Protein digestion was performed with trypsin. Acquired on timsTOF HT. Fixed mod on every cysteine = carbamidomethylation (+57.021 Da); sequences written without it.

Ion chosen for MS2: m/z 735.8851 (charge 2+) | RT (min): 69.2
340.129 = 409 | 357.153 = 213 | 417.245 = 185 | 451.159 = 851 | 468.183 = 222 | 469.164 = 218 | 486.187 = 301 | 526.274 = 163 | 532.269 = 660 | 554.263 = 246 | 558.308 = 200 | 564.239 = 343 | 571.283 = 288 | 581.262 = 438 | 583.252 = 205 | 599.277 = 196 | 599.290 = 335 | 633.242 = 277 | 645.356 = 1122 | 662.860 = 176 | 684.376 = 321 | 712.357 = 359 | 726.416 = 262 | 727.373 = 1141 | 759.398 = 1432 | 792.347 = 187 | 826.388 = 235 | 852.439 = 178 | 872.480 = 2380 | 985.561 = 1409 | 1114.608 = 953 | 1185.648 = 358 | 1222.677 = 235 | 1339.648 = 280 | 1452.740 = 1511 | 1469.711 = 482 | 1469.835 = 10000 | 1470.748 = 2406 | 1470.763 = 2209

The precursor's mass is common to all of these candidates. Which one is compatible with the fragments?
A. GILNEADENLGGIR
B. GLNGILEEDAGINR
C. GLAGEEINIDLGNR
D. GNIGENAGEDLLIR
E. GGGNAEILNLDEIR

It's E: GGGNAEILNLDEIR. The matched b and y ions number 0 for A, 0 for B, 0 for C, 0 for D and 12 for E.

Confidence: very strong, 99%
Identified fragments: b5-17 = 340.13, b5 = 357.15, y3 = 417.25, b6-18 = 468.18, b6-17 = 469.16, b6 = 486.19, y4 = 532.27, a7 = 571.28, b7-18 = 581.26, b7 = 599.28, y5 = 645.36, b8 = 712.36, p-17^2 = 727.37, y6 = 759.40, y7 = 872.48, y8 = 985.56, y9 = 1114.61, y10 = 1185.65, p = 1470.75